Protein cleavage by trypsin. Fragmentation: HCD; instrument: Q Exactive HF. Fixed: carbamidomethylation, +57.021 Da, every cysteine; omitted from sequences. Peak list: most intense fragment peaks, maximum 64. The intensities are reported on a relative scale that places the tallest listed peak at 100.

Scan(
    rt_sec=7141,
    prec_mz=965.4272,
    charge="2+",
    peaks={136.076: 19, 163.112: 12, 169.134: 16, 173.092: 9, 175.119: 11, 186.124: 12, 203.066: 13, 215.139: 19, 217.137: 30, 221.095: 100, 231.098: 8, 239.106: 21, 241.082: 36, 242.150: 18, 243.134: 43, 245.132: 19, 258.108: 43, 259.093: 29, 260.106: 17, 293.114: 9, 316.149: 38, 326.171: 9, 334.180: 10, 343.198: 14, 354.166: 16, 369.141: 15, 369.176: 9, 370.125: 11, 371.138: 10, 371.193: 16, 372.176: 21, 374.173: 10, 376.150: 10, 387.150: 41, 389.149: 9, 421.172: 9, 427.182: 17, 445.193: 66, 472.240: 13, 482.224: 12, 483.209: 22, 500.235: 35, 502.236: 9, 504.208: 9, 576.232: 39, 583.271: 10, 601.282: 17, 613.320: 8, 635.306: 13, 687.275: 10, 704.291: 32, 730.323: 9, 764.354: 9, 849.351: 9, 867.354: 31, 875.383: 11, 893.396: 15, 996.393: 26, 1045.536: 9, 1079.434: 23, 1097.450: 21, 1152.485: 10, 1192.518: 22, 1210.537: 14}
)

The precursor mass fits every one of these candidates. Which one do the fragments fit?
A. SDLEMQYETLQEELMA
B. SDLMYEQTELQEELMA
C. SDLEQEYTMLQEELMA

SDLEMQYETLQEELMA, option A.

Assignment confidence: 0.99
Peak labels: Imm-Y (136.076) | b2 (203.066) | y2 (221.095) | b3 (316.149) | y3 (334.180) | internal TLQ (343.198) | internal EEL-H2O (354.166) | internal QEE-H2O (369.141) | internal EMQ-H2O (371.138) | internal LQE (371.193) | internal EEL (372.176) | internal LEM (374.173) | internal QEE (387.150) | internal EMQ (389.149) | internal QYE (421.172) | b4-H2O (427.182) | b4 (445.193) | internal ETLQ (472.240) | internal LQEE (500.235) | internal LEMQ (502.236) | b5 (576.232) | b6 (704.291) | b7-H2O (849.351) | b7 (867.354) | b8 (996.393) | b9-H2O (1079.434) | b9 (1097.450) | b10-H2O (1192.518) | b10 (1210.537)